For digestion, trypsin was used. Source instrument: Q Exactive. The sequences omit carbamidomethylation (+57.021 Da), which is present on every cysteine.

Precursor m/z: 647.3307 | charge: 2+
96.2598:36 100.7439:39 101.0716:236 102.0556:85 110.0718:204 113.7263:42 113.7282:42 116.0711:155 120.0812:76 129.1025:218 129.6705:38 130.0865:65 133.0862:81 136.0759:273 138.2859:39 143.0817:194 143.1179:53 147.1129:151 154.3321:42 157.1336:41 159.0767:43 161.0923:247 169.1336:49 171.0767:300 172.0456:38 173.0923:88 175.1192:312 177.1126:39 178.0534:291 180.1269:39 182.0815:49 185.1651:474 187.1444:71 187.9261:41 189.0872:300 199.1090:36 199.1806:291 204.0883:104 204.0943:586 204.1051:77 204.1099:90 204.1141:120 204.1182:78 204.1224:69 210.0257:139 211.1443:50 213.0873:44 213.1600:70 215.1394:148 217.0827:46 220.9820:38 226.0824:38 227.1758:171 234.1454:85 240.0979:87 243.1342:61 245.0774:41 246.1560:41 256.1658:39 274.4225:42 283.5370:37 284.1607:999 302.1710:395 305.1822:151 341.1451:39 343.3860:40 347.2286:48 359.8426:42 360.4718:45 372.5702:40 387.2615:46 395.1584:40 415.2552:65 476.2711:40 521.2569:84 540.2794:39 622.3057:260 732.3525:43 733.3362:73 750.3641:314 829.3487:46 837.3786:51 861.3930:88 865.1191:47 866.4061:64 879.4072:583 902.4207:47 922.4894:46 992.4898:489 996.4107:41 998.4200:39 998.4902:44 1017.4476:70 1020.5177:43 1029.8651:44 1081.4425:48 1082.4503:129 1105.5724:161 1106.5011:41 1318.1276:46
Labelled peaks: 101.07 Imm-Q | 102.06 Imm-E | 129.10 y1-H2O | 130.09 y1-NH3 | 147.11 y1 | 159.08 internal-AS | 161.09 a2 | 171.08 b2-H2O | 187.14 internal-TL-CO | 189.09 b2 | 199.18 internal-LL-CO | 215.14 internal-TL | 217.08 internal-SE | 227.18 internal-LL | 234.15 y2 | 243.13 internal-LE | 284.16 b3-H2O | 302.17 b3 | 305.18 y3 | 387.26 a4 | 415.26 b4 | 521.26 y5 | 622.31 y6 | 732.35 y7-H2O | 733.34 y7-NH3 | 750.36 y7 | 861.39 y8-H2O | 879.41 y8 | 992.49 y9 | 1105.57 y10
Candidate peptides: {"STLLEQTSEASK": 0.99}
Modifications: none
Molecular formula: C53H92N14O23
Monoisotopic mass: 1292.6460 Da
Mass error: +0.7 ppm
Stretches of unproven order: S1-T2, S8-E9